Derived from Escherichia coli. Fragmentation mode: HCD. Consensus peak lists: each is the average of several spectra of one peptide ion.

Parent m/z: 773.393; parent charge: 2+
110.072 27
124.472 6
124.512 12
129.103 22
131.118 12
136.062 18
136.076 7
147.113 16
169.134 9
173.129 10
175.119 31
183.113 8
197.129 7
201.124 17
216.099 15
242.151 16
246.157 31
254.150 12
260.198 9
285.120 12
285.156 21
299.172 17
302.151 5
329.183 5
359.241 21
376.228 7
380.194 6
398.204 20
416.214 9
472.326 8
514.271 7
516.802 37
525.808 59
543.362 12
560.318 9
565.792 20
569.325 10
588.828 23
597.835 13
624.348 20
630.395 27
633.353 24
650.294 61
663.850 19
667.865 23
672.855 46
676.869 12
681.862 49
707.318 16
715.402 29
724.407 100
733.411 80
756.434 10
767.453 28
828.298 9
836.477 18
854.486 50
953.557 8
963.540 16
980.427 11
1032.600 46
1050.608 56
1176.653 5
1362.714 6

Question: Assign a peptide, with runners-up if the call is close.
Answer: LSAGS(+79.97)PVSHSALIAR (probable, 95%)

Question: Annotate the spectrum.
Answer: {"y1": 175.119, "y2": 246.157, "y3": 359.241, "y4": 472.326, "y5": 543.362, "y6": 630.395, "y7": 767.453, "y8": 854.486, "y9": 953.557, "y10": 1050.608, "y10^2": 525.808, "b2": 201.124, "b4": 329.183, "y8-H2O": 836.477, "y10-H2O": 1032.600, "y10-H2O^2": 516.802, "y11-H3PO4^2": 560.318, "y12-H3PO4": 1176.653, "y12-H3PO4^2": 588.828, "y13-H3PO4^2": 624.348, "y14-H3PO4^2": 667.865, "b2-H2O": 183.113, "b3-H2O": 254.150, "b5-H3PO4": 398.204, "a2": 173.129, "parent-H3PO4^2": 724.407, "PV-CO internal": 169.134, "PV internal": 197.129, "SAG internal": 216.099, "immonium H": 110.072}

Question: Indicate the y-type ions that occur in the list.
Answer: y1, y2, y3, y4, y5, y6, y7, y8, y9 and y10.